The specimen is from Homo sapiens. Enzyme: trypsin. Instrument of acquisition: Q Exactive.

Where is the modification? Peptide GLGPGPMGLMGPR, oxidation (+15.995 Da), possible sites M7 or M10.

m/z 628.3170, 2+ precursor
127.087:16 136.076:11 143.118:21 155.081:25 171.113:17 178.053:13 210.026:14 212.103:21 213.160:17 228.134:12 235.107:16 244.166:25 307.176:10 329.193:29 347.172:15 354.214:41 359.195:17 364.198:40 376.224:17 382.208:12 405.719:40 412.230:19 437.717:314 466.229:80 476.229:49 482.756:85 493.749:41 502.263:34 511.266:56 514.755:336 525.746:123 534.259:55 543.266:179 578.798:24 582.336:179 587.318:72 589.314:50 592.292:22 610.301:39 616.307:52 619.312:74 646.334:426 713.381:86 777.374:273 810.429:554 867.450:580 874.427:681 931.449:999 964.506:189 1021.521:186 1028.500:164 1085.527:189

The answer is M10, corresponding to GLGPGPMGLM[Oxidation]GPR. M10, not M7, is consistent with y4+ at 476.229, y5+ at 589.314 and y6+ at 646.334.

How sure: almost certain
Fragment annotation: {"internal GP-CO": 127.09, "a2+": 143.12, "internal GP": 155.08, "b2+": 171.11, "internal GPG": 212.10, "b3+": 228.13, "b4-H2O+": 307.18, "y3+": 329.19, "a5+": 354.21, "b5-H2O+": 364.20, "b5+": 382.21, "y8-CH4SO++": 405.72, "y4-CH4SO+": 412.23, "y8++": 437.72, "y9++": 466.23, "y4+": 476.23, "y10-CH4SO++": 482.76, "y11-CH4SO++": 511.27, "y10++": 514.76, "y11++": 543.27, "y6-CH4SO+": 582.34, "y5+": 589.31, "b7-H2O+": 592.29, "b7+": 610.30, "precursor-H2O++": 619.31, "y6+": 646.33, "y7-CH4SO+": 713.38, "y7+": 777.37, "y8-CH4SO+": 810.43, "y9-CH4SO+": 867.45, "y8+": 874.43, "y9+": 931.45, "y10-CH4SO+": 964.51, "y11-CH4SO+": 1021.52, "y10+": 1028.50, "y11+": 1085.53}